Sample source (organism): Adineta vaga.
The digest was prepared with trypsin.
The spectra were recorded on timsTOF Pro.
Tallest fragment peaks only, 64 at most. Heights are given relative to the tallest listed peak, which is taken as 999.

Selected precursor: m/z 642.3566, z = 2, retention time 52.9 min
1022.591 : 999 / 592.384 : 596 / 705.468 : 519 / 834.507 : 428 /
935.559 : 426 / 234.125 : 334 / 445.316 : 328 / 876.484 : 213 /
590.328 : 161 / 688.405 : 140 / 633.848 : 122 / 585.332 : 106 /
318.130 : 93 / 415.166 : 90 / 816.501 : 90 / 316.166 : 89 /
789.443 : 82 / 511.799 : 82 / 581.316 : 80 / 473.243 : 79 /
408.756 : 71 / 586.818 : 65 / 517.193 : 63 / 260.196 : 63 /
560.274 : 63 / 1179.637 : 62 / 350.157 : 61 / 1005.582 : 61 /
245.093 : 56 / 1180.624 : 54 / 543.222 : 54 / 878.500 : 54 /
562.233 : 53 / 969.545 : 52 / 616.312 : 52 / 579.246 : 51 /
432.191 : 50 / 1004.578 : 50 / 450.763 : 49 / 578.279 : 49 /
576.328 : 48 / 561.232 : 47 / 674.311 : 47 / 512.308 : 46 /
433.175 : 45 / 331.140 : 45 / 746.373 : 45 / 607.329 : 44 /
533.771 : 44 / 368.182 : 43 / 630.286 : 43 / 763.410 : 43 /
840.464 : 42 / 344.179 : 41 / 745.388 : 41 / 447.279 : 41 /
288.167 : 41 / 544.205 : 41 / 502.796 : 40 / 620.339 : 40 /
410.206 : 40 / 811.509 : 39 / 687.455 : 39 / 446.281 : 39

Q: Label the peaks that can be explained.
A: y2+ at 260.196, y3+ at 445.316, y4+ at 592.384, y5+ at 705.468, y6+ at 834.507, y7+ at 935.559, y8+ at 1022.591, y8++ at 511.799, y9++ at 585.332, b5+ at 579.246, y6-H2O+ at 816.501, y6-H2O++ at 408.756, y8-H2O+ at 1004.578, y8-H2O++ at 502.796, y9-H2O++ at 576.328, b2-NH3+ at 245.093, b3-H2O+ at 331.140, b4-H2O+ at 432.191, b4-NH3+ at 433.175, b5-H2O+ at 561.232, b6-H2O+ at 674.311, a2+ at 234.125, parent-NH3++ at 633.848, STE internal at 318.130, LFK[Carbamidomethyl] internal at 446.281, y8-H2O+ iso1 at 1005.582

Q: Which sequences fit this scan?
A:
1) NFSTELFK[Carbamidomethyl]LK - probable, 85%
2) anything else - outside chance, 15%

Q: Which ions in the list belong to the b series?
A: b5.

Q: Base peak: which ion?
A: At m/z 1022.591: y8+, corresponding to the last 8 residues (STELFKLK), charge 1+.